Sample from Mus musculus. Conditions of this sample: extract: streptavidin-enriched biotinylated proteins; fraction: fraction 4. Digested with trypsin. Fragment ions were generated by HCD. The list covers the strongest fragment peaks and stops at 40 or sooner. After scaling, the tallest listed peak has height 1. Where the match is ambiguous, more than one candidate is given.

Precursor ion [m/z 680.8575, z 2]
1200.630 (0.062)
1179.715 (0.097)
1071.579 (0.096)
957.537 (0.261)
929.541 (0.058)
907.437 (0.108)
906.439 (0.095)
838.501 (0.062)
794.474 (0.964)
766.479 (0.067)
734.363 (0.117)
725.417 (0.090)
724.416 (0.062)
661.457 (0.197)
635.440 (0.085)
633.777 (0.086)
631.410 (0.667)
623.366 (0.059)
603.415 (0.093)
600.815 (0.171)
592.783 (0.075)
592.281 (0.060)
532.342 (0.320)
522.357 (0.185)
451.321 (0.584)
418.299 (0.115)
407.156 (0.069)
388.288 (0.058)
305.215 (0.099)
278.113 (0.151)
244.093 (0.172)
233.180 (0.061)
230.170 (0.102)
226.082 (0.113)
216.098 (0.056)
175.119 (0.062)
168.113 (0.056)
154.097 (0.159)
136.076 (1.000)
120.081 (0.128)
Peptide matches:
1) [+304.2071]-INVYYNEAA: 0.99
Modifications: a TMTpro tag on the N-terminus
Elemental formula: C56[13C]7H94N12[15N]2O19
From protein: Tubulin beta-2A chain (Tubb2a, Q7TMM9)
Fragment ions: 418.299 = b1, 532.342 = b2, 631.410 = b3, 794.474 = b4, 957.537 = b5, 1071.579 = b6, 1200.630 = b7, 603.415 = a3, 766.479 = a4, 929.541 = a5, 216.098 = int NE-CO, 226.082 = int NE-H2O, 244.093 = int NE, 278.113 = int YN, 407.156 = int YNE, 136.076 = Imm-Y, 305.215 = cleaved tag